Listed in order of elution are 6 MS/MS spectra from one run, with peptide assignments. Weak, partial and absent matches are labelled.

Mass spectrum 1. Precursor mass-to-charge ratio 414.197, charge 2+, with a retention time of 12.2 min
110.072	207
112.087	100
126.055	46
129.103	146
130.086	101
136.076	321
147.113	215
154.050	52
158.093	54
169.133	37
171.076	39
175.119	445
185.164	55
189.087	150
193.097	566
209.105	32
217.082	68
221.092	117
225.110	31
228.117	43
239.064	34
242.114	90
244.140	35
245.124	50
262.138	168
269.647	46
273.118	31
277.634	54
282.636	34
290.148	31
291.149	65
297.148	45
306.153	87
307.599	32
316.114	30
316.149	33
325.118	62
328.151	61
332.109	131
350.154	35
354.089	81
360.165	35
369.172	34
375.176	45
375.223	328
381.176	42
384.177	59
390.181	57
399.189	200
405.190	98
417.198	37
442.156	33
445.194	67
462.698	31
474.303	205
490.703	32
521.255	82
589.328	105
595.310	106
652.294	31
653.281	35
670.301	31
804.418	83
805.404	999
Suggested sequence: SEDIVSR plus a sodium ion in place of a proton (+21.982 Da), site not determined
ID confidence: 0.85
Close rivals: none
Labelled peaks: y(1)+ 175.12; y(4)+ 474.30; y(5)+ 589.33; b(2)+ 239.06; b(3)+ 354.09; b(6)+ 653.28; y(1)-NH3+ 158.09; y(2)-H2O+ 244.14; y(2)-NH3+ 245.12; precursor-H2O++ 405.19; immonium R-NH3 112.09

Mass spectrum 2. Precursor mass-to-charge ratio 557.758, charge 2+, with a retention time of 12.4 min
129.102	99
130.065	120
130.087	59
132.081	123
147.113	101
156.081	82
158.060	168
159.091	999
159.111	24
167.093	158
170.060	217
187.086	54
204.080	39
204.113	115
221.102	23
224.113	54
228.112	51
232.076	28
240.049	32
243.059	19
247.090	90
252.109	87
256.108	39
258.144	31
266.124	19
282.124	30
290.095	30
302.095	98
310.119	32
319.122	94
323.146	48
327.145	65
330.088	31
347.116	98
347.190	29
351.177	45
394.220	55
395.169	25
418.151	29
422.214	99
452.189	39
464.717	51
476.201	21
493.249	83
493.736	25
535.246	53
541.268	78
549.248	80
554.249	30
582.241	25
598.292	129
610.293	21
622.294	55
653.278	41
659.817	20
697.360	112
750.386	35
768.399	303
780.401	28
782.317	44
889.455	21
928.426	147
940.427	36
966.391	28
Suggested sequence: WC(+57.02)AVGH(+57.02)AEK
ID confidence: 0.75
Close rivals: none
Labelled peaks: y(1)+ 147.11; y(3)+ 347.19; y(4)+ 541.27; y(5)+ 598.29; y(6)+ 697.36; y(7)+ 768.40; y(8)+ 928.43; y(8)++ 464.72; b(2)+ 347.12; b(3)+ 418.15; y(1)-H2O+ 129.10; y(1)-NH3+ 130.09; y(2)-H2O+ 258.14; y(7)-H2O+ 750.39; a(2)+ 319.12; precursor-NH3++ 549.25; int. C(+57.02)A-CO 204.08; int. GH(+57.02)-CO 224.11; int. C(+57.02)A 232.08; int. GH(+57.02) 252.11; int. H(+57.02)A 266.12; int. GH(+57.02)A 323.15; int. VGH(+57.02) 351.18; int. H(+57.02)AE 395.17; int. AVGH(+57.02) 422.21; int. GH(+57.02)AE 452.19; immonium W 159.09

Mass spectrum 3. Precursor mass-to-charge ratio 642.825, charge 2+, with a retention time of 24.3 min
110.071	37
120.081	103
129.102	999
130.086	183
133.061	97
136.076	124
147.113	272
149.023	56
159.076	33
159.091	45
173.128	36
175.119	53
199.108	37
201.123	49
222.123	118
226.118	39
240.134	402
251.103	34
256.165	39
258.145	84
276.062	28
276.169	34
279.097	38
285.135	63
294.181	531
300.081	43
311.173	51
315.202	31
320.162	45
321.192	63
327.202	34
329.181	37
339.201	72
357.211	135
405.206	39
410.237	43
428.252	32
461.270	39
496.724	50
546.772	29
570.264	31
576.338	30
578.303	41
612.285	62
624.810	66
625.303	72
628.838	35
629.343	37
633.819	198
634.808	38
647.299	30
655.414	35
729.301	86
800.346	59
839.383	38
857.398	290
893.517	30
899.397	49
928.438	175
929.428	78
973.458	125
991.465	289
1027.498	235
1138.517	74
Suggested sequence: EKVAPLSEDFK with a sodium ion in place of a proton (+21.982 Da); the site is not settled
ID confidence: 0.90
Close rivals: none
Labelled peaks: y(1)+ 147.11; y(2)+ 294.18; y(7)+ 857.40; y(8)+ 928.44; y(9)+ 1027.50; y(10)++ 578.30; b(2)+ 258.15; b(3)+ 357.21; b(4)+ 428.25; b(9)+ 991.47; b(10)+ 1138.52; y(1)-H2O+ 129.10; y(1)-NH3+ 130.09; y(2)-H2O+ 276.17; y(7)-H2O+ 839.38; b(2)-H2O+ 240.13; b(3)-H2O+ 339.20; b(4)-H2O+ 410.24; b(9)-H2O+ 973.46; precursor-H2O++ 633.82; int. LS-CO 173.13; int. LS 201.12; immonium F 120.08

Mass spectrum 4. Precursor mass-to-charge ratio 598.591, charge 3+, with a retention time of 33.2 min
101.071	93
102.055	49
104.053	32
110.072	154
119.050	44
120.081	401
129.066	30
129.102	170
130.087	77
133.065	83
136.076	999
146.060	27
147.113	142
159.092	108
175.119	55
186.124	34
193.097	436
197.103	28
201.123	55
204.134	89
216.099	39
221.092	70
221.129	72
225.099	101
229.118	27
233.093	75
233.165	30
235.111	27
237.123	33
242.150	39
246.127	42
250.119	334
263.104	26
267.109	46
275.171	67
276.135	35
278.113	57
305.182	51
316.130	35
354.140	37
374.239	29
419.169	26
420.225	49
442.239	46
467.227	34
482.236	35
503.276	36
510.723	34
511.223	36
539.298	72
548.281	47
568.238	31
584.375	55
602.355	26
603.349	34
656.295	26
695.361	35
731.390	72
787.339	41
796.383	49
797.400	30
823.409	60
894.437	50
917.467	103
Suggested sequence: GYFDLDEETYPHGTK plus a sodium ion in place of a proton (+21.982 Da), site not determined
ID confidence: 0.40
Close rivals: none
Labelled peaks: y(1)+ 147.11; y(3)+ 305.18; y(4)+ 442.24; y(5)+ 539.30; y(11)++ 656.30; y(13)++ 787.34; b(2)+ 221.09; y(1)-H2O+ 129.10; y(1)-NH3+ 130.09; a(2)+ 193.10; int. DL-CO 201.12; int. DL 229.12; int. FD 263.10; immonium E 102.06; immonium H 110.07; immonium F 120.08; immonium Y 136.08

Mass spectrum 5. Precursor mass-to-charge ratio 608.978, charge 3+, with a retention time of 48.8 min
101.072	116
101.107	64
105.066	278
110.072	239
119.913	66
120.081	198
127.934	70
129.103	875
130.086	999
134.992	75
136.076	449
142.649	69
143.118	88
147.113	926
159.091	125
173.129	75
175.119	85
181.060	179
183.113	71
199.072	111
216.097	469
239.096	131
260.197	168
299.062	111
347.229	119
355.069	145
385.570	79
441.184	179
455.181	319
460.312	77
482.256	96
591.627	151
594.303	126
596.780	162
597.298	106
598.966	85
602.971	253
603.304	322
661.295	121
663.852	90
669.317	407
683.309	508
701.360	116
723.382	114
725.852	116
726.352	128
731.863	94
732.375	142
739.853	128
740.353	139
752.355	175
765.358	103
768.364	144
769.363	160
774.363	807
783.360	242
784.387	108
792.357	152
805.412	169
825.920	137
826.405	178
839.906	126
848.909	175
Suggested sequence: SQFHSLGNLITELSLK, carrying a calcium ion in place of two protons (+37.947 Da) at an undetermined site
ID confidence: 0.30
Close rivals: none
Labelled peaks: y(1)+ 147.11; y(2)+ 260.20; y(3)+ 347.23; y(4)+ 460.31; y(14)++ 805.41; b(2)+ 216.10; b(12)++ 683.31; b(13)++ 739.85; b(14)++ 783.36; b(15)++ 839.91; y(1)-H2O+ 129.10; y(1)-NH3+ 130.09; b(2)-NH3+ 199.07; b(14)-H2O++ 774.36; precursor-H2O+++ 602.97; precursor-NH3+++ 603.30; immonium Q 101.07; immonium K 101.11; immonium H 110.07; immonium F 120.08; b(13)++ M+1 740.35

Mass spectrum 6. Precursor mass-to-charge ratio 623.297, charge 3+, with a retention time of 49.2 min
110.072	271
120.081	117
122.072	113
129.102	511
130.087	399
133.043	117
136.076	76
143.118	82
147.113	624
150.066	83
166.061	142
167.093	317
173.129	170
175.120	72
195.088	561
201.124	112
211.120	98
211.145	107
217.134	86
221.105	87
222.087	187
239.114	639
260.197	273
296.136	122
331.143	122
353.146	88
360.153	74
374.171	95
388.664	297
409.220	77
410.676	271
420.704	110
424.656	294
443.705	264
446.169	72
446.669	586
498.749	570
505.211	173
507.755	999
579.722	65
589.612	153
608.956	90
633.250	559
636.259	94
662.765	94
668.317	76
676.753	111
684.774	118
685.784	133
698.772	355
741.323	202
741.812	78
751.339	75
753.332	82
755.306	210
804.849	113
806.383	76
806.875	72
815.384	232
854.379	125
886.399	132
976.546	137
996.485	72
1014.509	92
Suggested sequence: THGIC(+57.02)VADPFEMIVLK plus a calcium ion in place of two protons (+37.947 Da), site not determined
ID confidence: 0.90
Close rivals: none
Labelled peaks: y(1)+ 147.11; y(2)+ 260.20; y(8)+ 976.55; y(14)++ 815.38; y(15)+++ 589.61; b(2)+ 239.11; b(3)+ 296.14; b(4)+ 409.22; b(6)+ 668.32; b(8)++ 446.67; b(11)++ 633.25; b(12)++ 698.77; b(13)++ 755.31; b(14)++ 804.85; y(1)-H2O+ 129.10; y(1)-NH3+ 130.09; y(14)-H2O++ 806.38; y(14)-NH3++ 806.88; b(2)-H2O+ 221.11; a(2)+ 211.12; int. GIC(+57.02) 331.14; int. PFE 374.17; int. PFEM 505.21; immonium H 110.07; immonium F 120.08; immonium C(cam) 133.04

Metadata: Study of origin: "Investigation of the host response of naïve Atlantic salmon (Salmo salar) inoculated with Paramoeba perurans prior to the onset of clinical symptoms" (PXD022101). The biological material was derived from Salmo salar. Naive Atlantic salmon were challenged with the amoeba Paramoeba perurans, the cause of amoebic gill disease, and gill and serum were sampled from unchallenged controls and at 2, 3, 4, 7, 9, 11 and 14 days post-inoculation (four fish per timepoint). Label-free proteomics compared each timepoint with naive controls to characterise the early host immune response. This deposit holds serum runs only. The sample: material: blood serum. Cleavage enzyme: trypsin. Instrument used: Q Exactive. Fragmentation used: HCD.